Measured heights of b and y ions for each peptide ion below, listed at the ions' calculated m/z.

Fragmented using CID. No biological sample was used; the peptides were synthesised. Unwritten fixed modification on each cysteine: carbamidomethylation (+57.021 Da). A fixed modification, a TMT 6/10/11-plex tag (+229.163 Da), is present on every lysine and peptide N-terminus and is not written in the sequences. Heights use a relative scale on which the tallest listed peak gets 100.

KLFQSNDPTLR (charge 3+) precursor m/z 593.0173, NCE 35
350.760:1 b2^2+
424.294:3 b3^2+
486.303:38 y4
488.323:4 b4^2+
531.839:1 b5^2+
646.374:100 b7^2+
745.424:2 b9^2+
801.966:1 b10^2+
802.405:2 y7

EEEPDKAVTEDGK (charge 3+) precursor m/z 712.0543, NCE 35
359.213:5 b1
433.297:43 y2
488.255:9 b2
548.324:6 y3
593.821:9 b6^2+
617.298:23 b3
629.340:19 b7^2+
653.393:100 y8^2+
677.367:13 y4
678.874:34 b8^2+
729.398:3 b9^2+
759.432:33 y10^2+
778.414:18 y5
793.919:8 b10^2+
823.954:11 y11^2+
829.378:45 b5
851.433:71 b11^2+
877.483:4 y6
879.944:4 b12^2+
888.475:7 y12^2+
948.520:5 y7

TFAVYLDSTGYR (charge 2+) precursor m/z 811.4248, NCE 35
331.218:9 b1
395.204:2 y3
478.286:13 b2
496.251:3 y4
549.323:34 b3
583.283:100 y5
648.392:45 b4
698.310:10 y6
924.539:11 b6
974.458:31 y8
1039.566:74 b7
1073.526:13 y9
1126.598:4 b8
1144.563:15 y10
1227.646:2 b9
1284.667:3 b10
1291.632:16 y11
1447.731:3 b11

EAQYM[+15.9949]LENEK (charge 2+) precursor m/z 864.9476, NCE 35
359.213:50 b1
376.276:100 y1
558.308:50 b3
619.361:100 y3
721.372:50 b4
748.404:50 y4
1110.534:50 b7

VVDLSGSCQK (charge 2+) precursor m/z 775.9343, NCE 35
329.239:21 b1
376.276:9 y1
428.307:13 b2
504.334:6 y2
543.334:100 b3
656.418:17 b4
664.365:9 y3
743.450:22 b5
751.397:9 y4
800.472:5 b6
808.418:22 y5
887.504:5 b7
895.451:32 y6
1008.535:79 y7
1047.534:2 b8
1123.562:25 y8
1175.593:6 b9
1222.630:28 y9

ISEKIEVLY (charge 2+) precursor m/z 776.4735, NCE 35
343.254:4 b1
430.286:1 b2
458.797:7 b4^2+
515.339:9 b5^2+
559.329:5 b3
579.860:89 b6^2+
629.395:100 b7^2+
685.937:98 b8^2+
916.587:2 b4
993.618:6 y6
1029.671:2 b5
1122.661:2 y7
1158.714:3 b6
1209.693:11 y8
1257.782:2 b7

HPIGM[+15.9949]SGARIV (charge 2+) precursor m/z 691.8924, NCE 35
231.170:1 y2
301.685:1 y6^2+
367.229:68 b1
458.309:1 y4
463.242:2 b7^2+
464.282:2 b2
498.760:3 b8^2+
508.781:4 y10^2+
515.330:4 y5
576.811:17 b9^2+
577.366:18 b3
602.362:6 y6
633.353:13 b10^2+
634.387:16 b4
749.397:1 y7
781.423:2 b5
806.419:5 y8
919.503:2 y9
925.476:2 b7
996.513:1 b8
1016.556:100 y10

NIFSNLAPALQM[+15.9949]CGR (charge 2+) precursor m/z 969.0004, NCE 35
344.213:15 b1
392.171:2 y3
457.297:23 b2
474.723:4 y8^2+
539.206:2 y4
604.366:25 b3
667.265:5 y5
691.398:13 b4
780.349:6 y6
805.441:31 b5
851.386:3 y7
918.525:71 b6
948.439:64 y8
989.562:100 b7
1019.476:29 y9
1086.615:1 b8
1132.560:8 y10
1157.652:9 b9
1246.603:6 y11
1270.736:17 b10
1333.635:14 y12
1398.794:6 b11
1480.703:19 y13
1545.830:1 b12
1593.788:4 y14
1762.882:2 b14

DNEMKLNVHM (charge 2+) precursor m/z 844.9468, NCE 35
287.117:6 y2
345.197:7 b1
386.186:2 y3
459.240:2 b2
500.229:3 y4
538.794:3 b5^2+
588.283:9 b3
595.336:6 b6^2+
613.313:3 y5
652.358:72 b7^2+
672.852:6 y9^2+
701.892:52 b8^2+
719.323:4 b4
770.421:100 b9^2+
970.571:5 y6
1076.581:7 b5
1101.611:9 y7
1189.665:9 b6
1230.654:2 y8
1303.708:10 b7
1344.697:9 y9
1402.776:16 b8